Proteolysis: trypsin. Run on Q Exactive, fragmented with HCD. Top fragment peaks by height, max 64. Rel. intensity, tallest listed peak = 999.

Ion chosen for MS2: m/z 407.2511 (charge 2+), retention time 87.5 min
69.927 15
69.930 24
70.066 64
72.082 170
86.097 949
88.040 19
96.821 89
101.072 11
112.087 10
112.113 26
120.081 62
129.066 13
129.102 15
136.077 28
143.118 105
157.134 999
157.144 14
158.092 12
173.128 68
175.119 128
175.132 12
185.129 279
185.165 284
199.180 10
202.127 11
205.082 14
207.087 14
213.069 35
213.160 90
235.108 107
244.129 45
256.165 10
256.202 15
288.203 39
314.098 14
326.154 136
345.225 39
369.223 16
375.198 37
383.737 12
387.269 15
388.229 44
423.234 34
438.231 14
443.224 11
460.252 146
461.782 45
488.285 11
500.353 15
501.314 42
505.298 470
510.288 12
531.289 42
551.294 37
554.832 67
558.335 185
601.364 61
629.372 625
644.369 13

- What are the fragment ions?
  157.134 a2; 86.097 L/I immonium; 629.372 y6; 185.129 b2; 558.335 y5; 72.082 V immonium; 175.119 y1; 388.229 y3; 501.314 y4; 129.066 internal AG; 158.092 y1-NH3; 101.072 internal AG-CO; 256.165 b3; 112.087 R-NH3 immonium

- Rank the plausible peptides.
    AIAGLNVR (prob. 99%)

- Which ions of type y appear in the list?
  y1, y3, y4, y5 and y6.

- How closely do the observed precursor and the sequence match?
  Theoretical m/z 407.2507; mass error +1.0 ppm.

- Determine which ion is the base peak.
  m/z 157.134 = a2; the first 2 residues (AI), charge 1+, minus CO.

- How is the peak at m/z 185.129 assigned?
  It is b2 at m/z 185.129: the first 2 residues (AI), charge 1+.